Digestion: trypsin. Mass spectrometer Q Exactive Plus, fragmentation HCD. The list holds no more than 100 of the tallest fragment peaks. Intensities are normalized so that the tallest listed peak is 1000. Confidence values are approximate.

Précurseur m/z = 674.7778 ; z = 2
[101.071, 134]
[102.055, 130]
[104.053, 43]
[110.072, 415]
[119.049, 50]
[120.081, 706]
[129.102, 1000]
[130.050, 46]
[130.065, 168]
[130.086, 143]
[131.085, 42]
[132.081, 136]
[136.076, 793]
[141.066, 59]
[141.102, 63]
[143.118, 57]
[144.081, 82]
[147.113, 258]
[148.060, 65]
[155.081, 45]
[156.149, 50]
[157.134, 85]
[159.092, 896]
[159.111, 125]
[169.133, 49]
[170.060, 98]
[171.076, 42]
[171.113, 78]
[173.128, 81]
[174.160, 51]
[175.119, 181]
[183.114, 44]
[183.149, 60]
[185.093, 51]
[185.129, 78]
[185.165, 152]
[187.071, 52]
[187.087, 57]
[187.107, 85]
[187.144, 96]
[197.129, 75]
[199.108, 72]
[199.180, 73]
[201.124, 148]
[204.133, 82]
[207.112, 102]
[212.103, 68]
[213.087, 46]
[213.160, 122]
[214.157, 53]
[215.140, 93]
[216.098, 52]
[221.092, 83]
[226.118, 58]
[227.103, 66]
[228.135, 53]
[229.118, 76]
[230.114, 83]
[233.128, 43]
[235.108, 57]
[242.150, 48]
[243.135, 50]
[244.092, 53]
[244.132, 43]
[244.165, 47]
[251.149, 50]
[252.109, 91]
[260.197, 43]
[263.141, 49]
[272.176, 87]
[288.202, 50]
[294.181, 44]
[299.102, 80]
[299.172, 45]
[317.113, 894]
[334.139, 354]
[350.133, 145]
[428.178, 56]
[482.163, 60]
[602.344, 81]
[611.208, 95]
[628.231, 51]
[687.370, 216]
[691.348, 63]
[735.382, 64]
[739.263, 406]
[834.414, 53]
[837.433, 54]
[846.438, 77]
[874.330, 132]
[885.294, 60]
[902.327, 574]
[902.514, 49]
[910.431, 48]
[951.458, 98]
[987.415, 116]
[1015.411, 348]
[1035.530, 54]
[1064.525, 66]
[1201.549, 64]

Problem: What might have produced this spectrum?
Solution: HNDDEQYIWE [0.99]

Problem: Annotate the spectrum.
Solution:
Imm-W 159.092
Imm-Y 136.076
b(7) 902.327
Imm-H 110.072
b(6) 739.263
y(2) 334.139
b(8) 1015.411
Imm-Q 101.071
a(7) 874.330
Imm-E 102.055
a(8) 987.415
b(5) 611.208
b(2) 252.109
y(1) 148.060
b(7)-NH3 885.294
b(4) 482.163
y(1)-H2O 130.050